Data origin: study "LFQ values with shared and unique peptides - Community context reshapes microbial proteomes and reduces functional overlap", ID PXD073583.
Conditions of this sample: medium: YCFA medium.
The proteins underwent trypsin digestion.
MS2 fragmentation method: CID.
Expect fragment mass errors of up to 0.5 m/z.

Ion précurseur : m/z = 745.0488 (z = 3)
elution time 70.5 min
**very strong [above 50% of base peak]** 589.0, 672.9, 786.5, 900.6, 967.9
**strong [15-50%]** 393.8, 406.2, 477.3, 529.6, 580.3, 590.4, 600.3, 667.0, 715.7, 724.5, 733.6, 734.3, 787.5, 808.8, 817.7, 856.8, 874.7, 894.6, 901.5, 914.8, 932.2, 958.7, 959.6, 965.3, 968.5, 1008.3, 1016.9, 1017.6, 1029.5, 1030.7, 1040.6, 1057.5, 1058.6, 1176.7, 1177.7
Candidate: TVVWNGPM[+15.9949]GVFENPVLATGTK
Match probability: 99%
Mods: oxidation on M8
Bond coverage: 13 of 20
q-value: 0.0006
Source protein: Phosphoglycerate kinase (pgk, A0A1M6EF15)
Protein's organism: Butyrivibrio fibrisolvens
Order not fixed by the main ion series: T1-V2, G6-M8, G9-V10, P14-V15, G19-K21
Marked peaks:
406.2 y(4)
477.3 y(5) +A
590.4 y(6) +L
786.5 y(8) +PV
393.8 y(8)++
900.6 y(9) +N
1029.5 y(10) +E
1176.7 y(11) +F
589.0 y(11)++
667.0 y(13)++ +GV
817.7 y(16)++ +GPM[+15.9949]
874.7 y(17)++ +N
967.9 y(18)++ +W
1016.9 y(19)++ +V
600.3 b(5)
1057.5 b(10)
529.6 b(10)++
724.5 b(13)++ +FEN
914.8 b(17)++
965.3 b(18)++ +T
958.7 b(9) or y(18)-H2O++
787.5 y(8) isotope
1030.7 y(10) isotope
1058.6 b(10) isotope
1177.7 y(11) isotope